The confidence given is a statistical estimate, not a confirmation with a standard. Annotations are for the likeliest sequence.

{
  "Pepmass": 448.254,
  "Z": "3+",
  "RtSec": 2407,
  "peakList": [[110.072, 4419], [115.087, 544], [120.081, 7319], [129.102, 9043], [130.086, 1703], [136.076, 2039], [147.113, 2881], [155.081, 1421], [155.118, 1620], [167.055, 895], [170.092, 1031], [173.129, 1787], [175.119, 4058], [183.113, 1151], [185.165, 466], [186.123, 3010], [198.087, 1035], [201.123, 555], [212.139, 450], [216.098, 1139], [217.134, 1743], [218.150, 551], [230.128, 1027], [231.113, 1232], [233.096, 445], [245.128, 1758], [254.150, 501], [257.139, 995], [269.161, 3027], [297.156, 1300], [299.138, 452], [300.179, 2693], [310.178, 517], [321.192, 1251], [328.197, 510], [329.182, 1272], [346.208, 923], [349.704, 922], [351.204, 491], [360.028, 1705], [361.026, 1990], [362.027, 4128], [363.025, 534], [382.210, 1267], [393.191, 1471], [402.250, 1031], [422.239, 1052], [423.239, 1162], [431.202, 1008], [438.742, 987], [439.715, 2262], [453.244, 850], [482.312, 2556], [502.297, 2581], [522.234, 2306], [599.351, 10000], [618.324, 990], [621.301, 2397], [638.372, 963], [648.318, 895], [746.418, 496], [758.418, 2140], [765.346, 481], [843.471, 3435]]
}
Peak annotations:
y1	147.113
y2	218.150
y3	346.208
y5	502.297
y6	599.351
y6++	300.179
y7	746.418
y8	843.471
y8++	422.239
b3	216.098
y1-H2O	129.102
y1-NH3	130.086
y2-NH3	201.123
y3-H2O	328.197
y3-NH3	329.182
b3-H2O	198.087
b4-H2O	297.156
internal-PGV	254.150
internal-PGVQ	382.210
internal-PGVQA	453.244
immonium F	120.081
Best hit: GGTVGKPFPGVQAK, 0.99
Intensity explained: 44%
Cleavages seen: 8 of 13
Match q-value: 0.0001
Source protein: Uncharacterized protein (LOC101245036, A0A3Q7J964)
Protein positions: 407-420
Observed mass: 1341.740 Da

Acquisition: The sample was prepared from Solanum lycopersicum. Sample conditions: strain: Micro-Tom; material: stamens from 10 mm floral buds. enzyme=trypsin. The mass spectrometer used for acquisition was Q Exactive.